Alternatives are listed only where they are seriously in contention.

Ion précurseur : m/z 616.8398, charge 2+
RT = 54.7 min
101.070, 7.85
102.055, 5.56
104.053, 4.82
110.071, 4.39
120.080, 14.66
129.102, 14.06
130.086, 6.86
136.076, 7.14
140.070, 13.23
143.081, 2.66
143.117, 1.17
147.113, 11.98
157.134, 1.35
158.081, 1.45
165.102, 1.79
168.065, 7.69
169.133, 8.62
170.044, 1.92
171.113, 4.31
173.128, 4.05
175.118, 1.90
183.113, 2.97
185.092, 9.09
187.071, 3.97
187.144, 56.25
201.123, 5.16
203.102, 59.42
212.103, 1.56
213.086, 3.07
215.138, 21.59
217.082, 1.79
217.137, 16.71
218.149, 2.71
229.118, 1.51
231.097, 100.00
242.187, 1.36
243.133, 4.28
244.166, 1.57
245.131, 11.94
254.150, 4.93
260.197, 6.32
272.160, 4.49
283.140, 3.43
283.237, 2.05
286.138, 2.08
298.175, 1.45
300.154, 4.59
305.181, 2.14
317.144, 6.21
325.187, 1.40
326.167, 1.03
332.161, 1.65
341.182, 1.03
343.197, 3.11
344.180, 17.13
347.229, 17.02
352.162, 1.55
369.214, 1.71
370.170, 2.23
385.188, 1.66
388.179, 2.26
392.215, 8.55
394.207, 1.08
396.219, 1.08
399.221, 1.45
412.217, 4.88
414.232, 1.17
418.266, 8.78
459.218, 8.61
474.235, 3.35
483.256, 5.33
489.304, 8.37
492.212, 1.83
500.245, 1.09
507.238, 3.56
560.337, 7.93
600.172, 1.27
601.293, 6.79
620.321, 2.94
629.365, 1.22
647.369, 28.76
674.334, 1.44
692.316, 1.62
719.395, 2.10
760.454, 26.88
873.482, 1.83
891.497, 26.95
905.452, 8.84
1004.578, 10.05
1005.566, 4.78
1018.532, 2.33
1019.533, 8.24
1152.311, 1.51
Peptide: TIIGEVIDSSAK (very strong, 99%)
Formula: C53H93N13O20; Mass error: -0.8 ppm; Bond coverage: 9 of 11; Protein: Methyl-accepting transducer domain-containing protein (HMPREF9195_01724, A0AA87TEA7); Neutral mass: 1231.665 Da
Fragment assignments: imm E = 102.055 | y1-H2O = 129.102 | y1-NH3 = 130.086 | y1 = 147.113 | a2 = 187.144 | y2-NH3 = 201.123 | b2 = 215.138 | y2 = 218.149 | y3 = 305.181 | y4 = 392.215 | y5 = 507.238 | y6 = 620.321 | y7 = 719.395 | y9 = 905.452 | y10 = 1018.532
Apparently also in the isolation window: TEIMLSAAASLK (2+, m/z 617.84): b2 = 231.097 | y2 = 260.197 | b3 = 344.180 | y3 = 347.229 | y4 = 418.266 | y5 = 489.304 | y6 = 560.337 | y7 = 647.369 | y8 = 760.454 | y9 = 891.497 | y10 = 1004.578

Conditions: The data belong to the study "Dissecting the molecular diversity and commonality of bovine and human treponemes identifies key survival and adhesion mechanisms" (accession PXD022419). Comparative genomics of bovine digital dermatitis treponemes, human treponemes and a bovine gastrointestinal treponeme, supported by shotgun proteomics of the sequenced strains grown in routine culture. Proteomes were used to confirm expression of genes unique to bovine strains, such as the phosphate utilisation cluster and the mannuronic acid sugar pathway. Sample details: material: cell pellet. Digestion enzyme: trypsin. Instrument = Q Exactive.